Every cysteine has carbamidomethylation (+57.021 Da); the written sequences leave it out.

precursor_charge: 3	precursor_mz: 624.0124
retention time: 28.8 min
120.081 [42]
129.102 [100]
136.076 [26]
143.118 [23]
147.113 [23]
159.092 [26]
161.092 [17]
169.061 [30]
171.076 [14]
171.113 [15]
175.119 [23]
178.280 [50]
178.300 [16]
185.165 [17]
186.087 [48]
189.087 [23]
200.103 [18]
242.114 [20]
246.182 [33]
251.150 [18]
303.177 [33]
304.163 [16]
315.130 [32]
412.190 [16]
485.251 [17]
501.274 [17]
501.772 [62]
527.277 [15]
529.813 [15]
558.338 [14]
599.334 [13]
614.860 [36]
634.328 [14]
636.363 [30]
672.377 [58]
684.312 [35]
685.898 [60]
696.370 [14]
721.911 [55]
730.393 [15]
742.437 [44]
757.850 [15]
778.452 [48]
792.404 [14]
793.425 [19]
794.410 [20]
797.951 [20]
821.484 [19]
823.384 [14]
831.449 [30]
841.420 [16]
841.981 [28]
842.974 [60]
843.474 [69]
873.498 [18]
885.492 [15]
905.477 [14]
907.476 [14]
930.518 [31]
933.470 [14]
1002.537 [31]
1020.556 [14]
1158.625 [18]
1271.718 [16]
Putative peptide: GQELVDGLKVCLQAALR
Assignment confidence: very strong, 99%
Competing matches: none in contention
Mods: only the fixed ones | Error: +0.6 ppm | Explained intensity: 33% | Cleavages seen: 10 of 16 | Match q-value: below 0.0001 | Species: Mus musculus | Precursor neutral mass: 1869.015 Da | Residues the ladder does not order: G1-Q2, G7-L8, C11-L12, Q13-L16
Marked peaks:
- 843.474: y15++ isotope
- 842.974: y15++
- 672.377: y12++
- 721.911: y13++
- 778.452: y14++
- 186.087: b2
- 614.860: y11++
- 315.130: b3
- 930.518: y8
- 169.061: b2-NH3
- 831.449: y7
- 175.119: y1
- 794.410: b8-H2O
- 529.813: y9++
- 527.277: b5
- 558.338: y5

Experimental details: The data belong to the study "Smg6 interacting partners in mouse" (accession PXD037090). The material is from Mus musculus. Experimental condition: material: chromatoid body from testis; genotype: control (Smg6 floxed, Ngn3-Cre negative); extract: DDX4 immunoprecipitation (chromatoid body isolation). For digestion, trypsin was used. Spectra were recorded on LTQ Orbitrap Elite using HCD fragmentation.